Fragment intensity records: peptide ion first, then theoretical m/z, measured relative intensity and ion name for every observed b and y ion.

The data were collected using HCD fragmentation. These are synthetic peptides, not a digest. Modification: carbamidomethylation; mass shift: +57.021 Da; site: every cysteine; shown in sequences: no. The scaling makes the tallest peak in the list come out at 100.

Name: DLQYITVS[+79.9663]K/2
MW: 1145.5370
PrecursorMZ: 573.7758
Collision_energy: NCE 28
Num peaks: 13
147.113 33 y1
229.118 79 b2
314.111 15 y2
357.177 66 b3
413.180 5 y3
459.720 6 y7++
514.227 49 y4
516.262 15 y8++
520.240 27 b4
627.311 44 y5
633.324 7 b5
790.375 100 y6
918.433 8 y7

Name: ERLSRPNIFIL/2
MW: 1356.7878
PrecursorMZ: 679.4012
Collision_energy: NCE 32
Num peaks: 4
557.312 29 b9++
613.854 43 b10++
614.880 100 y10++
1072.651 14 y9

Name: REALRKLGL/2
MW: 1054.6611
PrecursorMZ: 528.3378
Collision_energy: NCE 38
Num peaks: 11
189.123 44 y2
286.151 15 b2
313.690 41 b5++
377.738 60 b6++
430.302 28 y4
462.791 27 b8++
470.272 34 b4
586.404 18 y5
626.373 67 b5
770.525 100 y7
899.567 86 y8

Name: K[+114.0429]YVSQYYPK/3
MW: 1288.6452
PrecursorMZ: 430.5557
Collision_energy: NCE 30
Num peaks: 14
136.074 48 imm Y
147.113 23 y1
244.166 100 y2
393.195 2 y6++
406.208 50 b2
407.229 31 y3
505.277 36 b3
570.292 35 y4
592.309 7 b4
698.351 11 y5
720.367 7 b5
785.383 49 y6
883.431 4 b6
884.451 5 y7

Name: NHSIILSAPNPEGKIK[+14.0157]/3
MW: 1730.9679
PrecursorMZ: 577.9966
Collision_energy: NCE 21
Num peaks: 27
161.128 1 y1
252.109 25 b2
339.141 4 b3
339.700 2 b6++
343.216 9 y6++
383.216 5 b7++
418.735 2 b8++
448.764 100 y8++
452.225 5 b4
467.261 2 b9++
484.282 9 y9++
527.798 8 y10++
565.309 12 b5
584.340 4 y11++
588.372 11 y5
640.882 9 y12++
678.393 8 b6
685.424 23 y6
697.424 9 y13++
740.940 61 y14++
765.425 8 b7
786.431 4 b15++
799.467 7 y7
836.462 22 b8
896.520 33 y8
1047.558 4 b10
1054.589 2 y10

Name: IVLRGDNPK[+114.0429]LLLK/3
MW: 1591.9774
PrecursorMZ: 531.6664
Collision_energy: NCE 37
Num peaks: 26
147.113 94 y1
187.144 1 y3++
213.160 28 b2
260.197 81 y2
270.187 5 b5++
373.281 39 y3
384.722 2 b7++
413.281 45 y6++
482.345 7 b4
486.365 45 y4
554.317 12 b9++
610.859 7 b10++
634.378 9 y10++
654.393 60 b6
667.401 4 b11++
690.920 80 y11++
728.503 13 y5
740.454 70 y12++
768.436 100 b7
825.556 18 y6
865.489 6 b8
939.599 4 y7
1107.627 9 b9
1111.647 3 y9
1220.711 9 b10
1333.795 4 b11

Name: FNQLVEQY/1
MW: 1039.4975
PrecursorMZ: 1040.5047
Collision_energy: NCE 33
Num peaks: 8
182.081 5 y1
262.119 32 b2
310.140 6 y2
390.177 100 b3
439.182 2 y3
503.261 40 b4
602.330 9 b5
731.372 4 b6

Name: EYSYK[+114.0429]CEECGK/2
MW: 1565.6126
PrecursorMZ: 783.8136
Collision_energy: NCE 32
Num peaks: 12
204.134 20 y2
293.113 11 b2
364.165 33 y3
512.713 11 y7++
594.245 15 y8++
622.250 17 y5
637.761 14 y9++
719.292 11 y10++
782.281 100 y6
1024.419 52 y7
1187.482 22 y8
1274.514 32 y9